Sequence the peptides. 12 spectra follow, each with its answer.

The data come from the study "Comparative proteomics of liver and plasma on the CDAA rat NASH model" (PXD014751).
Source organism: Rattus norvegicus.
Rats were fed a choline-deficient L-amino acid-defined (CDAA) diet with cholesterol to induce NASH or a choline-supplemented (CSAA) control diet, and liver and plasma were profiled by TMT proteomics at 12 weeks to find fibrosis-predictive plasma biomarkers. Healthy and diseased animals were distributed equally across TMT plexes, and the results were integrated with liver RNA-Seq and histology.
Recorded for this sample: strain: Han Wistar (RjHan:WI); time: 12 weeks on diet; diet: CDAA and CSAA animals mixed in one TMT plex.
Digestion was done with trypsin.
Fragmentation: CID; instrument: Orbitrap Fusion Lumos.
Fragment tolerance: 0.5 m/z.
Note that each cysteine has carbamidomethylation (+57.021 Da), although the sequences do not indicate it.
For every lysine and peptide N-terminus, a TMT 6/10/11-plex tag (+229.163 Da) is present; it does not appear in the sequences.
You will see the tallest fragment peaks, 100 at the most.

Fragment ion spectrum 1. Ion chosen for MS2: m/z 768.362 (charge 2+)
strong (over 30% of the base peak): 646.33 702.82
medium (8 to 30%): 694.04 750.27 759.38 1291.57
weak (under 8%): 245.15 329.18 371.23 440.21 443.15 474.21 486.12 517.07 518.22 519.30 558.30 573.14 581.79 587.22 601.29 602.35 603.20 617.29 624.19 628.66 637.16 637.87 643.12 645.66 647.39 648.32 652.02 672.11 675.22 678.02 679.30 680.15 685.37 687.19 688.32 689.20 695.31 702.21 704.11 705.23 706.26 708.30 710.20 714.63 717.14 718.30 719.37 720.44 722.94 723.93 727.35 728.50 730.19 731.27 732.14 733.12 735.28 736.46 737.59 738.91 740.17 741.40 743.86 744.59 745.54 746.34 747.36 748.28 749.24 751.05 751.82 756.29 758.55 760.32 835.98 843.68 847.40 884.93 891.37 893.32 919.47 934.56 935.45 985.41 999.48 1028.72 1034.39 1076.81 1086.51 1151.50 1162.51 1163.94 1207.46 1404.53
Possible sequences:
1. VNDSNCDQELL	high, 90%
Annotated peaks: [(245.15, "y2"), (558.30, "b3"), (741.40, "b5-18"), (919.47, "b6"), (1034.39, "b7"), (1162.51, "b8"), (1291.57, "b9")]

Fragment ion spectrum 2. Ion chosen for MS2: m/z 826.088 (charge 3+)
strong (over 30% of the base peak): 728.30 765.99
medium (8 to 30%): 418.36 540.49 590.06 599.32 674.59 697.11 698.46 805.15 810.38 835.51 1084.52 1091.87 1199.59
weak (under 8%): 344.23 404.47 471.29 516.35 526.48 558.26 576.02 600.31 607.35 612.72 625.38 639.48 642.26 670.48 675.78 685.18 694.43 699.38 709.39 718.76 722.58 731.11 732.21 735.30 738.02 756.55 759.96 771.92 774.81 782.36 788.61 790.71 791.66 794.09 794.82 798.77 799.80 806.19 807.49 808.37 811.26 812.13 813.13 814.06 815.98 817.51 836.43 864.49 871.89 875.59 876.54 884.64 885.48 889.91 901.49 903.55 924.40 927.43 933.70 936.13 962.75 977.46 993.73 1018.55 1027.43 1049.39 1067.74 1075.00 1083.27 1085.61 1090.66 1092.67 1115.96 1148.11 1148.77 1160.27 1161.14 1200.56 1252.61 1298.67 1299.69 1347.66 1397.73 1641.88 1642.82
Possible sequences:
1. LGAQVHPFVVDCSQREEIY	very high, 99%
Annotated peaks: [(418.36, "b6^2+"), (540.49, "b8^2+"), (590.06, "b9^2+"), (599.32, "b4"), (639.48, "b10^2+"), (697.11, "b11^2+"), (698.46, "b5"), (709.39, "y5"), (728.30, "b17^3+"), (765.99, "b18^3+"), (817.51, "b6-18"), (835.51, "b6"), (836.43, "b6 M+1"), (884.64, "b14^2+"), (924.40, "y7"), (962.75, "b15^2+"), (1067.74, "y18^2+"), (1084.52, "y8"), (1085.61, "y8 M+1"), (1091.87, "b17^2+"), (1148.11, "b18^2+"), (1199.59, "y9"), (1200.56, "y9 M+1"), (1298.67, "y10"), (1299.69, "y10 M+1"), (1397.73, "y11"), (1641.88, "y13"), (1642.82, "y13 M+1")]

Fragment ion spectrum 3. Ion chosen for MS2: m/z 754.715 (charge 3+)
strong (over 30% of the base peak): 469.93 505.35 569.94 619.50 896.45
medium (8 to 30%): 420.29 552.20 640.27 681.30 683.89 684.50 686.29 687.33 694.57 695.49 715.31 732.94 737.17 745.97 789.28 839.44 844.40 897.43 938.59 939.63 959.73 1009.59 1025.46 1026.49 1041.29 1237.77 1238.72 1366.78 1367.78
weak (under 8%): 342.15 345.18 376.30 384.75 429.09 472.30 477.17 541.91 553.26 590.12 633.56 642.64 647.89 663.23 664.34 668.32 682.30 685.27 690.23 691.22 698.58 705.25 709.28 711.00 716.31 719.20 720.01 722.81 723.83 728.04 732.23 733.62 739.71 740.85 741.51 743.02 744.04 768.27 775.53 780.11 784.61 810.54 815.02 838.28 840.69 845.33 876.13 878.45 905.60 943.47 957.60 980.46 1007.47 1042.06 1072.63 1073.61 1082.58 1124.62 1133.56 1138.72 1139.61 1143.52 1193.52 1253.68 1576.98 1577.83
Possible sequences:
1. IEPAQAVAEVEPLPEDYY	very high, 99%
Annotated peaks: [(345.18, "y2"), (420.29, "b6^2+"), (469.93, "b7^2+"), (472.30, "b2"), (505.35, "b8^2+"), (569.94, "b9^2+"), (619.50, "b10^2+"), (640.27, "b4"), (668.32, "y5-18"), (683.89, "b11^2+"), (686.29, "y5"), (687.33, "y5 M+1"), (789.28, "b13^2+"), (839.44, "b6"), (878.45, "y7-18"), (896.45, "y7"), (897.43, "y7 M+1"), (938.59, "b7"), (939.63, "b7 M+1"), (959.73, "b16^2+"), (1007.47, "y8-18"), (1009.59, "b8"), (1025.46, "y8"), (1026.49, "y8 M+1"), (1041.29, "b17^2+"), (1124.62, "y9"), (1138.72, "b9"), (1139.61, "b9 M+1"), (1237.77, "b10"), (1238.72, "b10 M+1"), (1253.68, "y10"), (1366.78, "b11"), (1367.78, "b11 M+1"), (1576.98, "b13"), (1577.83, "b13 M+1")]

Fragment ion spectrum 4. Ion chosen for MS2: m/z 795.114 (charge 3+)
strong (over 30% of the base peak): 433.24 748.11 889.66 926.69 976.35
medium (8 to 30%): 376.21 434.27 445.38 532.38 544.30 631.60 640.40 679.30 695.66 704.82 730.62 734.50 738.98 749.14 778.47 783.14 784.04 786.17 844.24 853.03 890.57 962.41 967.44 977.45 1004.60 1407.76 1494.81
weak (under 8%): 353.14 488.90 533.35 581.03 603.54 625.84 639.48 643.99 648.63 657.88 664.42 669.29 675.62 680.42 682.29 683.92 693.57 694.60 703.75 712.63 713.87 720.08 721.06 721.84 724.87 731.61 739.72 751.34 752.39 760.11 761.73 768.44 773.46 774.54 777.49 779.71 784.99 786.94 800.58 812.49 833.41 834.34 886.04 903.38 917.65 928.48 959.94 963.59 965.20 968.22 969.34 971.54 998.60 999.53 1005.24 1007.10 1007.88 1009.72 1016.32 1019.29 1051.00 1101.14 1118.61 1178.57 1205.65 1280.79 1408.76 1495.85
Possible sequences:
1. IFMIVESETQSPLFVGK	very high, 99%
Annotated peaks: [(376.21, "y1"), (433.24, "y2"), (434.27, "y2 M+1"), (445.38, "y6^2+"), (532.38, "y3"), (533.35, "y3 M+1"), (544.30, "y8-17^2+ or y8-18^2+"), (631.60, "b9-18^2+"), (640.40, "b9^2+"), (679.30, "y4"), (680.42, "y4 M+1"), (695.66, "b10-18^2+"), (704.82, "b10^2+"), (734.50, "b4"), (738.98, "b11-18^2+"), (748.11, "b11^2+"), (774.54, "y5-18"), (833.41, "b5"), (844.24, "b13-18^2+"), (853.03, "b13^2+"), (889.66, "y6"), (890.57, "y6 M+1"), (926.69, "b14^2+"), (962.41, "b6"), (963.59, "b6 M+1"), (976.35, "b15^2+ or y7"), (1004.60, "b16^2+"), (1178.57, "b8"), (1205.65, "y9"), (1407.76, "b10"), (1408.76, "b10 M+1"), (1494.81, "b11"), (1495.85, "b11 M+1")]

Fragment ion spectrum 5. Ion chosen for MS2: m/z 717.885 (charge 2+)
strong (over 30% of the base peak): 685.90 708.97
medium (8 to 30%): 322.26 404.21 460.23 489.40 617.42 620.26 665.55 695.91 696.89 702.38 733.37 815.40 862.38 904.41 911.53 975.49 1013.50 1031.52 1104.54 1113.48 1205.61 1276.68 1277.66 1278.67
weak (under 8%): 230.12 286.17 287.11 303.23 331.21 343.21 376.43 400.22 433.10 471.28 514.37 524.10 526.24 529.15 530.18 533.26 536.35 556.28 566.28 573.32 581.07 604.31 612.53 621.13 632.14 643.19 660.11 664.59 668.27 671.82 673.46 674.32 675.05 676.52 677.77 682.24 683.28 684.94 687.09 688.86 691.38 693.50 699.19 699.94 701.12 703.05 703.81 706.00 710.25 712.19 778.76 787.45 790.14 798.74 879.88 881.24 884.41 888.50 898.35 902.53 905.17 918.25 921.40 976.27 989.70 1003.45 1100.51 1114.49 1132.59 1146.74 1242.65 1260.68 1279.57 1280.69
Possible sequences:
1. TELELSETQR	very high, 99%
Annotated peaks: [(286.17, "y2-17"), (331.21, "b1"), (404.21, "y3"), (460.23, "b2"), (533.26, "y4"), (573.32, "b3"), (620.26, "y5"), (621.13, "y5 M+1"), (674.32, "a4"), (702.38, "b4"), (708.97, "parent-18^2+"), (733.37, "y6"), (787.45, "a5"), (815.40, "b5"), (862.38, "y7"), (884.41, "b6-18"), (902.53, "b6"), (975.49, "y8"), (1013.50, "b7-18"), (1031.52, "b7"), (1104.54, "y9"), (1132.59, "b8"), (1242.65, "b9-18"), (1260.68, "b9")]

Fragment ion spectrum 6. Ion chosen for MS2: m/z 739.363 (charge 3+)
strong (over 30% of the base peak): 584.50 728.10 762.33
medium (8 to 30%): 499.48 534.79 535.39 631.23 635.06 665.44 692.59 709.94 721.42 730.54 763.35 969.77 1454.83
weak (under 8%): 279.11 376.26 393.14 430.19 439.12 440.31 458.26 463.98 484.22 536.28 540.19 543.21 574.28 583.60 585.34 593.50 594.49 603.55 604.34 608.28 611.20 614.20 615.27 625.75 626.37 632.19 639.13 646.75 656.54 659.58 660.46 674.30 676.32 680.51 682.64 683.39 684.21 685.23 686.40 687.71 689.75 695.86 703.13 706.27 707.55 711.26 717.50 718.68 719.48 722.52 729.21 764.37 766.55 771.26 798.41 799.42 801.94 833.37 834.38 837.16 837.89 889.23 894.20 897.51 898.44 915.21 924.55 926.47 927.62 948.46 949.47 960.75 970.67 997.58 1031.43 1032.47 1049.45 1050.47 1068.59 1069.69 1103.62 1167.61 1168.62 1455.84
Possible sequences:
1. ALYEGYAAVTDAPPECFL	very high, 99%
Annotated peaks: [(279.11, "y2"), (499.48, "b7^2+"), (534.79, "b8^2+"), (584.50, "b9^2+"), (635.06, "b10^2+"), (665.44, "y5"), (692.59, "b11^2+"), (728.10, "b12^2+"), (762.33, "y6"), (833.37, "y7"), (834.38, "y7 M+1"), (926.47, "b6"), (927.62, "b6 M+1"), (948.46, "y8"), (949.47, "y8 M+1"), (969.77, "b16^2+"), (997.58, "b7"), (1049.45, "y9"), (1068.59, "b8"), (1069.69, "b8 M+1"), (1167.61, "b9"), (1168.62, "b9 M+1"), (1454.83, "b12"), (1455.84, "b12 M+1")]

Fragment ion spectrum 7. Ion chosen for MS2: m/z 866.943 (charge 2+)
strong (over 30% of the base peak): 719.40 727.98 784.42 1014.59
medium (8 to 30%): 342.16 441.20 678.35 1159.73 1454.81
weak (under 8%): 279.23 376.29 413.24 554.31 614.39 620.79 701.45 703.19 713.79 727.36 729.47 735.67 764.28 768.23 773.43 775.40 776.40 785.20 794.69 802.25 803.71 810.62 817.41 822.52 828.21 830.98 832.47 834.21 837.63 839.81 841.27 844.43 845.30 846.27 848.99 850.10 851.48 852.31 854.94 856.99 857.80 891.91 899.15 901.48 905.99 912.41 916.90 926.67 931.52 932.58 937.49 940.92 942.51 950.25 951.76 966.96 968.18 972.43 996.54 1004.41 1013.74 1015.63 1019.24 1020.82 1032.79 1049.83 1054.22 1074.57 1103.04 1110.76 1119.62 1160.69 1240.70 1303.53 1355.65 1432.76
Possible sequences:
1. AEALDDGLPEDVLF	very high, 99%
Annotated peaks: [(413.24, "b2-17"), (614.39, "b4"), (719.40, "y6"), (729.47, "b5"), (844.43, "b6"), (845.30, "b6 M+1"), (996.54, "b8-18"), (1004.41, "y9"), (1014.59, "b8"), (1015.63, "b8 M+1"), (1119.62, "y10"), (1240.70, "b10"), (1355.65, "b11"), (1454.81, "b12")]

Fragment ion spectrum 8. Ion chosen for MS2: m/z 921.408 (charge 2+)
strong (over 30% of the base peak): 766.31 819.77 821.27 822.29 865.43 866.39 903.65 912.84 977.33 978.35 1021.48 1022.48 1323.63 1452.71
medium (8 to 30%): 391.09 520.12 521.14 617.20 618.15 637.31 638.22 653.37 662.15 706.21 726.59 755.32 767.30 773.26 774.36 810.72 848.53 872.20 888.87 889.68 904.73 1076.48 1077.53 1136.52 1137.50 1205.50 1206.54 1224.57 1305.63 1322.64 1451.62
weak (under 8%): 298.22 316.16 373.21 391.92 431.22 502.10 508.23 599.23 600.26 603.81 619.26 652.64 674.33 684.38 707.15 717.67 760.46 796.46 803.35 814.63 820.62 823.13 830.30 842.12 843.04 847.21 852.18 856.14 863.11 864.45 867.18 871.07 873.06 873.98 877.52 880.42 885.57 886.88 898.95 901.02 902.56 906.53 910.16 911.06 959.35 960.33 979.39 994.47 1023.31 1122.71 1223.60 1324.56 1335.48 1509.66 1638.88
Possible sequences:
1. DYEEVGVDSVEGEGE	very high, 99%
Annotated peaks: [(316.16, "y3-18"), (373.21, "y4-18"), (391.09, "y4"), (391.92, "y4 M+1"), (502.10, "y5-18"), (508.23, "b2"), (520.12, "y5"), (521.14, "y5 M+1"), (637.31, "b3"), (638.22, "b3 M+1"), (706.21, "y7"), (707.15, "y7 M+1"), (766.31, "b4"), (767.30, "b4 M+1"), (803.35, "y8-18"), (821.27, "y8"), (865.43, "b5"), (912.84, "parent-18^2+"), (959.35, "y10-18"), (977.33, "y10"), (1021.48, "b7"), (1076.48, "y11"), (1136.52, "b8"), (1205.50, "y12"), (1223.60, "b9"), (1322.64, "b10"), (1451.62, "b11")]

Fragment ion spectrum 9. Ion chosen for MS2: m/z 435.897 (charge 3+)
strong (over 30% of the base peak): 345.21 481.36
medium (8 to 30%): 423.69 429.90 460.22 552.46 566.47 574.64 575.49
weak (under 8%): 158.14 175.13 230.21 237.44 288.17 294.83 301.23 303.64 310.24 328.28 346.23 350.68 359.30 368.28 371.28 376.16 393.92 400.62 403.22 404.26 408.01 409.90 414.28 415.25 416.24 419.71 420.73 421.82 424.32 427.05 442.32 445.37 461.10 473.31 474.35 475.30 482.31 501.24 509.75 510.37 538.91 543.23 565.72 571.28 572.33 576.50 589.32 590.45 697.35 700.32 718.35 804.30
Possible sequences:
1. AMREEN(+0.98)GLR	very high, 99%
Annotated peaks: [(158.14, "y1-17"), (175.13, "y1"), (294.83, "b3^2+"), (301.23, "b1"), (345.21, "y3"), (359.30, "b4^2+"), (404.26, "a2"), (414.28, "b2-18"), (415.25, "b2-18 M+1"), (423.69, "b5^2+"), (429.90, "parent-18^3+"), (460.22, "y4"), (461.10, "y4 M+1"), (481.36, "b6^2+"), (509.75, "b7^2+"), (566.47, "b8^2+"), (589.32, "y5"), (590.45, "y5 M+1"), (718.35, "y6")]

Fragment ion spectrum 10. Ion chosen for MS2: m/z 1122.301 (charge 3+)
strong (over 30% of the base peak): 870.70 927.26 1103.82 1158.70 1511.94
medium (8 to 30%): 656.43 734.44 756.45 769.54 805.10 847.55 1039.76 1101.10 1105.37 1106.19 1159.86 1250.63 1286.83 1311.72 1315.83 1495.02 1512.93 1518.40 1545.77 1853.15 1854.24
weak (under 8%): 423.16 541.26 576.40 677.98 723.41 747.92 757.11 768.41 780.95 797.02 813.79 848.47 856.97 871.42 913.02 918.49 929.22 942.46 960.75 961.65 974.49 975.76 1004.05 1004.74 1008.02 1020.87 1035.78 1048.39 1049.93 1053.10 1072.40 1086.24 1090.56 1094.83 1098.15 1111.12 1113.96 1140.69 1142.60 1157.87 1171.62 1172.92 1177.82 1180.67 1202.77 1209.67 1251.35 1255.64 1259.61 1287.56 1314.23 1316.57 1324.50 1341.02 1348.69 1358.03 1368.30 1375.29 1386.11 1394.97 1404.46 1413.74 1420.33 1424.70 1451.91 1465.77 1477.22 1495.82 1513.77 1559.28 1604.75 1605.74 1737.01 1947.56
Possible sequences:
1. VLVQVREEEPEAMLPGAQPTLISAISK at M+1	very high, 99%
Annotated peaks: [(576.40, "y3"), (656.43, "b9^2+"), (734.44, "y5"), (756.45, "y13^2+"), (768.41, "b5"), (769.54, "b11^2+"), (805.10, "b12^2+"), (847.55, "y6"), (848.47, "y6 M+1"), (870.70, "b13^2+"), (927.26, "b14^2+"), (960.75, "y7"), (1004.05, "b16^2+"), (1039.76, "b17^2+"), (1103.82, "b18^2+"), (1140.69, "y9-18"), (1158.70, "y9"), (1159.86, "y9 M+1"), (1202.77, "b20^2+"), (1250.63, "b21-17^2+ or b21-18^2+"), (1286.83, "y10"), (1311.72, "b9"), (1315.83, "b22^2+"), (1495.02, "b26^2+"), (1511.94, "y13"), (1512.93, "y13 M+1"), (1518.40, "y26^2+"), (1853.15, "b14"), (1854.24, "b14 M+1")]

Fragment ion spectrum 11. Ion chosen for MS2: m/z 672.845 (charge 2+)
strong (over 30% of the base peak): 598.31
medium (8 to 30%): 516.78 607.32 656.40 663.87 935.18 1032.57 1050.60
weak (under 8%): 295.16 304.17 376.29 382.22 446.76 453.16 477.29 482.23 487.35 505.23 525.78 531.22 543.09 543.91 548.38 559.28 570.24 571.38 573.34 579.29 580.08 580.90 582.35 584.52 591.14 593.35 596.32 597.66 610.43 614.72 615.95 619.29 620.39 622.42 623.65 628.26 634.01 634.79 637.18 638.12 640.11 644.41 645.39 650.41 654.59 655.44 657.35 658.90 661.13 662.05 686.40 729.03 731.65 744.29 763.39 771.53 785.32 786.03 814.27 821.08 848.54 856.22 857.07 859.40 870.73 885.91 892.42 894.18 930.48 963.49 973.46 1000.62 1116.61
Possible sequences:
1. AGEYLEASYL	very high, 99%
Annotated peaks: [(295.16, "y2"), (487.35, "b3"), (582.35, "y5"), (622.42, "a4"), (663.87, "parent-18^2+"), (763.39, "b5"), (892.42, "b6"), (963.49, "b7"), (1032.57, "b8-18"), (1050.60, "b8")]

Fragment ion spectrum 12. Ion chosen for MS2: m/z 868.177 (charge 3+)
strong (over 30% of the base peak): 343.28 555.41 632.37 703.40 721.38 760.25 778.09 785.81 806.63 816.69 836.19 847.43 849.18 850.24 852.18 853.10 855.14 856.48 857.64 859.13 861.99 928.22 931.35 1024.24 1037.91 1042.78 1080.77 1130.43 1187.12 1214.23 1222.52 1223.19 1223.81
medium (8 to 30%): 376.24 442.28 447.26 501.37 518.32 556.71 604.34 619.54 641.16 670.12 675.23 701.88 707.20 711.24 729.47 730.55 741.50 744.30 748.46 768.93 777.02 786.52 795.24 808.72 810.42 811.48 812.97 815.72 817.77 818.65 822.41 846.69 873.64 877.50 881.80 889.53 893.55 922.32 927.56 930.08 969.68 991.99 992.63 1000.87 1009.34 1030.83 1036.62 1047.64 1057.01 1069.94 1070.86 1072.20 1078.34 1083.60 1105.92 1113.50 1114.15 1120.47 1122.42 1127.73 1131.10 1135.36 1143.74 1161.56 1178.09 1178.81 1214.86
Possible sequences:
1. LVLWDINKNGIEETAAK at M+1	very high, 99%
Annotated peaks: [(343.28, "b1"), (376.24, "y1"), (442.28, "b2"), (447.26, "y2"), (518.32, "y3"), (555.41, "b3"), (619.54, "y4"), (741.50, "b4"), (748.46, "y5"), (760.25, "y10^2+"), (778.09, "b9^2+"), (806.63, "b10^2+"), (856.48, "b5"), (857.64, "b5 M+1"), (861.99, "parent-18^3+"), (873.64, "y12^2+"), (877.50, "y6"), (927.56, "b12^2+"), (931.35, "y13^2+"), (969.68, "b6"), (991.99, "b13^2+"), (1024.24, "y14^2+"), (1042.78, "b14^2+"), (1047.64, "y8"), (1078.34, "b15^2+"), (1080.77, "y15^2+"), (1083.60, "b7"), (1130.43, "y16^2+"), (1161.56, "y9")]